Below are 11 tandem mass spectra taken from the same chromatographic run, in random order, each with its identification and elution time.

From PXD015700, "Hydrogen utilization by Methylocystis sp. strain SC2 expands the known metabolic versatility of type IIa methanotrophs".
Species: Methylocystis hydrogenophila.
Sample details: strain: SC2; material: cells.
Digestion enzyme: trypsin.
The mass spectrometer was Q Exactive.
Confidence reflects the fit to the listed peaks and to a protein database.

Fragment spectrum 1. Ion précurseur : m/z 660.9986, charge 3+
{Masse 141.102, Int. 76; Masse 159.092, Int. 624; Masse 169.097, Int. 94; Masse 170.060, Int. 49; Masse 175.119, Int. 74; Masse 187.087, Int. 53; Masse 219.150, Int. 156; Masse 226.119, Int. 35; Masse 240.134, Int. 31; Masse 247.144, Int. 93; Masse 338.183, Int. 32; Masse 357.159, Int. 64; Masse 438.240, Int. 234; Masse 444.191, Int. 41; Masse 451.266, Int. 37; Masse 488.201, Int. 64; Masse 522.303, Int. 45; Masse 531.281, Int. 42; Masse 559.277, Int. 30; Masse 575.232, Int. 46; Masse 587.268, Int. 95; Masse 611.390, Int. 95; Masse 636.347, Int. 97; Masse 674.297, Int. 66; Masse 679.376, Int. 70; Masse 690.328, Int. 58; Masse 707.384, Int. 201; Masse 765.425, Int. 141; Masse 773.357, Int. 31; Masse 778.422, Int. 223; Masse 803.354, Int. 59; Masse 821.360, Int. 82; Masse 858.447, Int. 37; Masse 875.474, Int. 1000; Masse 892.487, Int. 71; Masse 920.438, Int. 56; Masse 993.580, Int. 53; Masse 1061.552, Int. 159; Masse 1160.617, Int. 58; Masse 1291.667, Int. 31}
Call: VFSPAGMMVWPAANAIYR - confident
Marked peaks: 875.474 is y8; 159.092 is immonium W; 438.240 is y8^2+; 778.422 is y7; 707.384 is y6; 1061.552 is y9; 219.150 is a2; 636.347 is y5; 587.268 is internal-PAGMMV; 169.097 is internal-PA; 247.144 is b2; 141.102 is internal-PA-CO; 175.119 is y1; 357.159 is internal-PAGM; 488.201 is internal-PAGMM; 803.354 is b8-H2O; 690.328 is b7; 1160.617 is y10; 920.438 is b9; 522.303 is y4; 531.281 is y9^2+; 451.266 is y3; 858.447 is y8-NH3; 226.119 is internal-PAG; 338.183 is y2; 1291.667 is y11; 240.134 is internal-PAA
Elution time: 109.0 minutes

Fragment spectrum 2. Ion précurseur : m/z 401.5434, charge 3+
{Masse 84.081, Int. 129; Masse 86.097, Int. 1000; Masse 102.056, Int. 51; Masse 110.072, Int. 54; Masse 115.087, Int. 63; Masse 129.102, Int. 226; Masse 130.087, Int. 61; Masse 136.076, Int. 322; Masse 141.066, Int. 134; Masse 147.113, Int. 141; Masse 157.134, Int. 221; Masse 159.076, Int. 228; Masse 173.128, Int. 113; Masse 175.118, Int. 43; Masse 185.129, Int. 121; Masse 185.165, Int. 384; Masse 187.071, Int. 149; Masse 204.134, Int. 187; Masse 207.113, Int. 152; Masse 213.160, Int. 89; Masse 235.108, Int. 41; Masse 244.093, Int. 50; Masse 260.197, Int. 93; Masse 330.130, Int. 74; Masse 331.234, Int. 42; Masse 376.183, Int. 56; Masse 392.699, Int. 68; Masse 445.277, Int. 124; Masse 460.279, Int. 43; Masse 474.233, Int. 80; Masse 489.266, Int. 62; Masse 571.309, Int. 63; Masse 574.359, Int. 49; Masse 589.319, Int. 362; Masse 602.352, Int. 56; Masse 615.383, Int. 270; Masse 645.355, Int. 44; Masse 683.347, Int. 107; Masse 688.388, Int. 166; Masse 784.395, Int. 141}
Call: LAAYTGHIGDGK - confident
Marked peaks: 86.097 is immonium L/I; 136.076 is immonium Y; 159.076 is internal-TG; 129.102 is y1-H2O; 157.134 is a2; 204.134 is y2; 207.113 is internal-AY-CO; 784.395 is y8; 147.113 is y1; 141.066 is internal-TG-H2O; 84.081 is immonium K-NH3; 185.129 is b2; 683.347 is y7; 474.233 is y9^2+; 392.699 is y8^2+; 489.266 is y5; 130.087 is y1-NH3; 376.183 is y4; 110.072 is immonium H; 235.108 is internal-AY
Elution time: 30.3 minutes

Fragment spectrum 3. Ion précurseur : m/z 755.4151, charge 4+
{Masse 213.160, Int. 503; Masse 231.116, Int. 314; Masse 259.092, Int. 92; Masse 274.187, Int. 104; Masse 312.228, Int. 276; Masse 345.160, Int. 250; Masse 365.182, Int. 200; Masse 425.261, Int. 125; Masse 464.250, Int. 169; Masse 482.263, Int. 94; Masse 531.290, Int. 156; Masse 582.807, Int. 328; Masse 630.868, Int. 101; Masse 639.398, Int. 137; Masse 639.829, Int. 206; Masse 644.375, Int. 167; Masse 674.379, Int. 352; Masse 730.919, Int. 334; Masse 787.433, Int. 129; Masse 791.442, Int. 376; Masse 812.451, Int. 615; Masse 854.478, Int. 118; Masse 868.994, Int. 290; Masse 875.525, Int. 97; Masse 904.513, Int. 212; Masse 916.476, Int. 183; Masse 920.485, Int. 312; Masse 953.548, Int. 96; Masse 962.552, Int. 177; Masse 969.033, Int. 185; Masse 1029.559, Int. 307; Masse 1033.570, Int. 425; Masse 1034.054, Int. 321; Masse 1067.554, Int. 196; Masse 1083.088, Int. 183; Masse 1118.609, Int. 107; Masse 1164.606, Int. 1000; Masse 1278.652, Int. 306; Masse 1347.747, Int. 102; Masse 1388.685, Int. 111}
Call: VLVVGGGNSAVEEALYLSNLASHVTIIHR - confident
Marked peaks: 812.451 is y14^2+; 213.160 is b2; 674.379 is y12^2+; 730.919 is y13^2+; 868.994 is y15^2+; 312.228 is b3; 904.513 is y16^2+; 969.033 is y17^2+; 1083.088 is y19^2+; 962.552 is y8; 639.398 is y5; 425.261 is y3; 854.478 is b10; 1118.609 is y20^2+; 1347.747 is y12; 630.868 is y11^2+; 875.525 is y7; 953.548 is b11; 259.092 is internal-EE
Likely co-fragmented peptide: MVNPFQFLQEVR (2+), giving 231.116 is b2; 274.187 is y2; 345.160 is b3; 531.290 is y4; 644.375 is y5; 791.442 is y6
Elution time: 118.3 minutes

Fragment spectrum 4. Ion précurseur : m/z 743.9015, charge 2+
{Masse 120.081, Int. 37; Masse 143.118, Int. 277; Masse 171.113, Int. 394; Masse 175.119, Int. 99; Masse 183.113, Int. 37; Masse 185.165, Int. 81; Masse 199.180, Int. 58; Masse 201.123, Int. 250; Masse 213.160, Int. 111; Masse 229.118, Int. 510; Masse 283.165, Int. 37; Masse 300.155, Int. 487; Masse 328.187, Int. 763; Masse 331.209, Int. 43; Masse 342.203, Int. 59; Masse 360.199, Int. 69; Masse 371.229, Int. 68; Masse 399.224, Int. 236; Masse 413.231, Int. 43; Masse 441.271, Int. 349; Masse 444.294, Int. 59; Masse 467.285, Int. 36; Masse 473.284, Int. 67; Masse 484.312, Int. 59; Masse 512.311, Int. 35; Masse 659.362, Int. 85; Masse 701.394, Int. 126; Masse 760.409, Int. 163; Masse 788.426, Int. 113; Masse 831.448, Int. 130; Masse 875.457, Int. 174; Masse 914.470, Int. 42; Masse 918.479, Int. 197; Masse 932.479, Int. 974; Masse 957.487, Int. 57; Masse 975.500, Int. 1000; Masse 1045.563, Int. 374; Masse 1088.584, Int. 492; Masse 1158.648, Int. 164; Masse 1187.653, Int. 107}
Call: GLEVLGSATWLNAR - confident
Marked peaks: 975.500 is y9; 1088.584 is y10; 300.155 is b3; 171.113 is b2; 143.118 is a2; 399.224 is b4; 918.479 is y8; 760.409 is y6; 831.448 is y7; 213.160 is internal-VL; 1187.653 is y11; 175.119 is y1; 659.362 is y5; 185.165 is internal-VL-CO; 360.199 is y3; 371.229 is a4; 473.284 is y4; 484.312 is a5; 342.203 is internal-LEV; 957.487 is y9-H2O; 512.311 is b5
Likely co-fragmented peptide: DIVLIGSSGAELGVR (2+), giving 229.118 is b2; 328.187 is b3; 331.209 is y3; 441.271 is b4; 444.294 is y4; 701.394 is y7; 788.426 is y8; 875.457 is y9; 932.479 is y10; 1045.563 is y11; 1158.648 is y12
Elution time: 90.2 minutes

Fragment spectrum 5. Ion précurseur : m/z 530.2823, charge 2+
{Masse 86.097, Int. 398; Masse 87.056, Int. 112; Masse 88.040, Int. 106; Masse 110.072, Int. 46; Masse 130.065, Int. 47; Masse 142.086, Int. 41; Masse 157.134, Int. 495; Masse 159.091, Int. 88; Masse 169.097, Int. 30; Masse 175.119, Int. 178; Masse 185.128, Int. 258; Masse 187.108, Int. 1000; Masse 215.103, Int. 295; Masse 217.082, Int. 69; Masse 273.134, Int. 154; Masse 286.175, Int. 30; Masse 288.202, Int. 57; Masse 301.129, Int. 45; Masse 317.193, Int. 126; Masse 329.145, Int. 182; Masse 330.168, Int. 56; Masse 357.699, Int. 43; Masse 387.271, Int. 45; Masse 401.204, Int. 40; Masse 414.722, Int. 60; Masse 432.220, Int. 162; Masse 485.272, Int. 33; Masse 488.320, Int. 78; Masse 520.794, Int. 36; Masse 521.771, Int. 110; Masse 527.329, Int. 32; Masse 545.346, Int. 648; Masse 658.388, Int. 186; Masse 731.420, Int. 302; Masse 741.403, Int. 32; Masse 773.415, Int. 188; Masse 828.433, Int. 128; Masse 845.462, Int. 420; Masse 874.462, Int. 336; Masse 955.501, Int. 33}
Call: DVNWGTVLR - confident
Marked peaks: 187.108 is a2; 545.346 is y5; 845.462 is y7; 86.097 is immonium L/I; 731.420 is y6; 215.103 is b2; 329.145 is b3; 175.119 is y1; 273.134 is internal-NW-CO; 828.433 is y7-NH3; 87.056 is immonium N; 521.771 is prec-NH3^2+; 88.040 is a1; 159.091 is immonium W; 488.320 is y4; 414.722 is y7-NH3^2+; 288.202 is y2; 387.271 is y3; 301.129 is internal-NW; 357.699 is y6-NH3^2+; 527.329 is y5-H2O
Elution time: 72.6 minutes

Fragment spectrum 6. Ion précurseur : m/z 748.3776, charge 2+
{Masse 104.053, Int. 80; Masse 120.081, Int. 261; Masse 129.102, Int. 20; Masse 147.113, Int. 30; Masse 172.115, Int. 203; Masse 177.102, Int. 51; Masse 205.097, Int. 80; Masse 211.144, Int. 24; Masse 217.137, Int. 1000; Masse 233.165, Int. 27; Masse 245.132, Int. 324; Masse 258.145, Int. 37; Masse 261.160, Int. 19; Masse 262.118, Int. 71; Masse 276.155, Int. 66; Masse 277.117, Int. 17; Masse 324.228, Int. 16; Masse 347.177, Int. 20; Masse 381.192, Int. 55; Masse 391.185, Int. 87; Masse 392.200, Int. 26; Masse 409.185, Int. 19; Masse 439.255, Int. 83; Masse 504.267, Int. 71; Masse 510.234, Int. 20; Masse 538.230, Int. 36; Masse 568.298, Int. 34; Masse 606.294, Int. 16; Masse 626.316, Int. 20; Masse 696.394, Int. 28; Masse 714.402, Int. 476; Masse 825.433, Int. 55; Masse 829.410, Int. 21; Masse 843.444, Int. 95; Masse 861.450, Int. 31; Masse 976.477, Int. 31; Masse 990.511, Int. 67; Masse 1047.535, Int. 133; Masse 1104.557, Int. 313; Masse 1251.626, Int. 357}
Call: MIFGGFEPLLDEK - confident
Marked peaks: 217.137 is a2; 714.402 is y6; 1251.626 is y11; 245.132 is b2; 1104.557 is y10; 120.081 is immonium F; 1047.535 is y9; 843.444 is y7; 391.185 is y3; 439.255 is internal-PLLD; 205.097 is internal-FG; 104.053 is immonium M; 262.118 is internal-FGG; 504.267 is y4; 990.511 is y8; 276.155 is y2; 825.433 is y7-H2O; 177.102 is internal-FG-CO; 258.145 is y2-H2O; 568.298 is internal-PLLDE; 147.113 is y1; 696.394 is y6-H2O; 233.165 is internal-IF-CO; 392.200 is b3; 211.144 is internal-PL; 129.102 is y1-H2O; 626.316 is y11^2+; 409.185 is internal-FGGF; 261.160 is internal-IF; 277.117 is internal-FE; 324.228 is internal-PLL
Elution time: 102.6 minutes

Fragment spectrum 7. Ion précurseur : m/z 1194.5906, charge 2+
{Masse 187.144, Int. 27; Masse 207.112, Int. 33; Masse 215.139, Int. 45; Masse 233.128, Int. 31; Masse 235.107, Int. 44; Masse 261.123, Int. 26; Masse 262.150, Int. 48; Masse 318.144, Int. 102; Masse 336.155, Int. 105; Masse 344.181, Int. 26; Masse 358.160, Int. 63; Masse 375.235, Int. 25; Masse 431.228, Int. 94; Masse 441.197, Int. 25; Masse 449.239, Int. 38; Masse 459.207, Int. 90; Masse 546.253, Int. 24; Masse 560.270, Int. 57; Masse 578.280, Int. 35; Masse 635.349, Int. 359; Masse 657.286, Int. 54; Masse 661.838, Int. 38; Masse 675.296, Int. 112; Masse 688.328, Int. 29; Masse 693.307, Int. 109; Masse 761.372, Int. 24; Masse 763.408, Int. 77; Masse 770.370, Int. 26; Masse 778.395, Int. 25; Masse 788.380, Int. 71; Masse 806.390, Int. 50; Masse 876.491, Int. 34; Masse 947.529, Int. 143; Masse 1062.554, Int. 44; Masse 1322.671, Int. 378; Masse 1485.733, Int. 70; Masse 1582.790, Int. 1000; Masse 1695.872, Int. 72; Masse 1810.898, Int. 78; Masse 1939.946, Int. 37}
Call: SFTLEDLPYPYDALQPYLSR - confident
Marked peaks: 1582.790 is y13; 1322.671 is y11; 635.349 is y5; 947.529 is y8; 675.296 is b6-H2O; 693.307 is b6; 336.155 is b3; 318.144 is b3-H2O; 431.228 is b4-H2O; 459.207 is internal-TLED; 1810.898 is y15; 763.408 is y6; 1695.872 is y14; 788.380 is b7-H2O; 1485.733 is y12; 358.160 is internal-LED; 560.270 is b5-H2O; 806.390 is b7; 262.150 is y2; 215.139 is internal-TL; 235.107 is b2; 1062.554 is y9; 661.838 is y11^2+; 449.239 is b4; 1939.946 is y16; 578.280 is b5; 876.491 is y7; 207.112 is a2; 233.128 is internal-PY-CO; 688.328 is internal-PYDALQ; 187.144 is internal-TL-CO; 344.181 is internal-TLE; 261.123 is internal-PY; 778.395 is a7; 375.235 is y3
Elution time: 117.2 minutes

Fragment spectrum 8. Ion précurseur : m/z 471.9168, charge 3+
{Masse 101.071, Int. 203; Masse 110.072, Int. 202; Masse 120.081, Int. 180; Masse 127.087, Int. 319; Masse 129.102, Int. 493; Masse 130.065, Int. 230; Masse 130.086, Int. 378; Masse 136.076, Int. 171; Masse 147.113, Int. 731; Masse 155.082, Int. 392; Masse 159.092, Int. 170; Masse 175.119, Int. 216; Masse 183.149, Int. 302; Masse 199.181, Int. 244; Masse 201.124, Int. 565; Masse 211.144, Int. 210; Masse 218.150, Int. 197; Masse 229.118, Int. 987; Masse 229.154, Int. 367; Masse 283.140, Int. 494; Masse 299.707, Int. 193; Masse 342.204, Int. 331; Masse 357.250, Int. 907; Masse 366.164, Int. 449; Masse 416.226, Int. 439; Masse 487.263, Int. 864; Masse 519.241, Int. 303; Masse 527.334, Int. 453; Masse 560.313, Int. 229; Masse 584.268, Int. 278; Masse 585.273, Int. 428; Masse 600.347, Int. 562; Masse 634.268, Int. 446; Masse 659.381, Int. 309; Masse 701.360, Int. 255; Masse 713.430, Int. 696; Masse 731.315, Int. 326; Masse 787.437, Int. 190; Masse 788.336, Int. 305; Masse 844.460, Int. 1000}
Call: KVIWVGPDGDEAK - confident
Marked peaks: 147.113 is y1; 201.124 is y2-NH3; 129.102 is y1-H2O; 527.334 is b4; 366.164 is y7^2+; 634.268 is y6; 585.273 is y11-NH3^2+; 130.086 is y1-NH3; 731.315 is y7; 788.336 is y8; 519.241 is y5; 211.144 is b2-NH3; 218.150 is y2; 159.092 is immonium W
Elution time: 46.0 minutes

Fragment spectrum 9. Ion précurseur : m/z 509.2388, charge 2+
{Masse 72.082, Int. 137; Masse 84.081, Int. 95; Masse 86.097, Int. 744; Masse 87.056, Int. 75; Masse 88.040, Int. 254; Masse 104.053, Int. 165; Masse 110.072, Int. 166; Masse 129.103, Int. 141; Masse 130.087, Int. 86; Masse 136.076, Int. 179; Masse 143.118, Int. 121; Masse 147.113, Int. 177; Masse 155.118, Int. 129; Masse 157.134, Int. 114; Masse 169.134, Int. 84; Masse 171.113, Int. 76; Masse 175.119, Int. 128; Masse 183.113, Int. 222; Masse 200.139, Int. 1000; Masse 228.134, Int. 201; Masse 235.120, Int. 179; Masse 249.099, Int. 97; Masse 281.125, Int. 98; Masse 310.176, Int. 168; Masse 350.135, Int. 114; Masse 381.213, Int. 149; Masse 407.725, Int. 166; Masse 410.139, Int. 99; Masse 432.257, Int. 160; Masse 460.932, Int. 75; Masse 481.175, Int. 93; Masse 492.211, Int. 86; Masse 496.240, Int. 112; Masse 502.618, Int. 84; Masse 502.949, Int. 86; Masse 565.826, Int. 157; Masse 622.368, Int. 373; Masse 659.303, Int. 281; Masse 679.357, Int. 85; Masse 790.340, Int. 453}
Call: NLMYDAYK - confident
Marked peaks: 200.139 is a2; 86.097 is immonium L/I; 790.340 is y6; 659.303 is y5; 88.040 is immonium D; 228.134 is b2; 136.076 is immonium Y; 147.113 is y1; 310.176 is y2; 104.053 is immonium M; 381.213 is y3; 129.103 is y1-H2O; 350.135 is internal-YDA; 496.240 is y4; 410.139 is internal-MYD; 84.081 is immonium K-NH3; 481.175 is internal-MYDA; 130.087 is y1-NH3; 87.056 is a1
Elution time: 46.3 minutes

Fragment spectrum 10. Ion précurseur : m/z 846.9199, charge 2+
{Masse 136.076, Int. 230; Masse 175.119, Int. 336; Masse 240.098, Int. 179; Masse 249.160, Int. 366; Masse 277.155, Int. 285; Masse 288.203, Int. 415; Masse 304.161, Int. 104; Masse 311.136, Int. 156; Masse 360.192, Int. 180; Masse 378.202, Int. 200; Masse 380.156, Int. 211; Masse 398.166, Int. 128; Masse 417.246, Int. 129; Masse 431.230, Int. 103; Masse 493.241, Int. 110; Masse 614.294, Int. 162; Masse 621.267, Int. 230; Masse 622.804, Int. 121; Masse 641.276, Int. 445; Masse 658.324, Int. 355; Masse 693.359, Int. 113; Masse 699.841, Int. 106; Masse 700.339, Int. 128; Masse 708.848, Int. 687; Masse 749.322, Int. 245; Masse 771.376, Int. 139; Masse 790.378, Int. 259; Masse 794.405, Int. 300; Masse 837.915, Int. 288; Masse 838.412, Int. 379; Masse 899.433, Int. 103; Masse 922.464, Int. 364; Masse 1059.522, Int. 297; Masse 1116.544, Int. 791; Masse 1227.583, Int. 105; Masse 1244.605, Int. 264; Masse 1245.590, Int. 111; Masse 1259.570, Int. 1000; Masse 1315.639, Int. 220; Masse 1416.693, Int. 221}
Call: LYTAQGHQTFEEIR - confident
Marked peaks: 1259.570 is b11-NH3; 1116.544 is y9; 708.848 is y12^2+; 288.203 is y2; 838.412 is prec-NH3^2+; 249.160 is a2; 922.464 is y7; 658.324 is y11^2+; 175.119 is y1; 794.405 is y6; 1059.522 is y8; 837.915 is prec-H2O^2+; 277.155 is b2; 1244.605 is y10; 790.378 is y13^2+; 136.076 is immonium Y; 1416.693 is y12; 1315.639 is y11; 378.202 is b3; 360.192 is b3-H2O; 614.294 is y10-NH3^2+; 771.376 is b7; 417.246 is y3; 700.339 is y12-NH3^2+; 622.804 is y10^2+; 693.359 is y5; 699.841 is y12-H2O^2+; 1227.583 is y10-NH3; 431.230 is b4-H2O; 899.433 is b8
Elution time: 45.3 minutes

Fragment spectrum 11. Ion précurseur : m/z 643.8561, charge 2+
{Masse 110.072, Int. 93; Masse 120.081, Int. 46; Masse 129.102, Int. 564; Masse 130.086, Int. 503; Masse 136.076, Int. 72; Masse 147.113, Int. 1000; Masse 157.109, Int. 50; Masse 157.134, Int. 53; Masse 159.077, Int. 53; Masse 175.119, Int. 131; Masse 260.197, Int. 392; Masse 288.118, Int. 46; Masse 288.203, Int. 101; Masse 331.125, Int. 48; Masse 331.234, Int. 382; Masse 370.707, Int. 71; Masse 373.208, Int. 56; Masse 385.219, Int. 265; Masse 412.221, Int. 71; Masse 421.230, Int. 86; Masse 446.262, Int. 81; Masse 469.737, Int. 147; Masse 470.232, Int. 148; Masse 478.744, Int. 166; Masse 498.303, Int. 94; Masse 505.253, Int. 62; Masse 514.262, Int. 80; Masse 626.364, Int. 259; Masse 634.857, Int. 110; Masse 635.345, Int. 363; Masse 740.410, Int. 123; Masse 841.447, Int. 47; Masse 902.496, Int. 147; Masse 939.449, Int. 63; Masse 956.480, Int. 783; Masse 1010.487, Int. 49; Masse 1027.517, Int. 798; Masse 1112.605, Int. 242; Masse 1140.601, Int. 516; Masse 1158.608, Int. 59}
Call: RIDLQNTDALK - confident
Marked peaks: 147.113 is y1; 1027.517 is b9; 956.480 is b8; 129.102 is y1-H2O; 1140.601 is b10; 130.086 is y1-NH3; 260.197 is y2; 331.234 is y3; 635.345 is prec-NH3^2+; 385.219 is b3; 626.364 is b5; 1112.605 is a10; 478.744 is b8^2+; 470.232 is b8-NH3^2+; 469.737 is b8-H2O^2+; 902.496 is y8; 740.410 is b6; 634.857 is prec-H2O^2+; 498.303 is b4; 421.230 is b7^2+; 446.262 is y4; 514.262 is b9^2+; 370.707 is b6^2+; 412.221 is b7-H2O^2+; 939.449 is b8-NH3; 505.253 is b9-H2O^2+; 1010.487 is b9-NH3; 331.125 is internal-NTD; 841.447 is b7; 288.118 is internal-TDA
Elution time: 41.7 minutes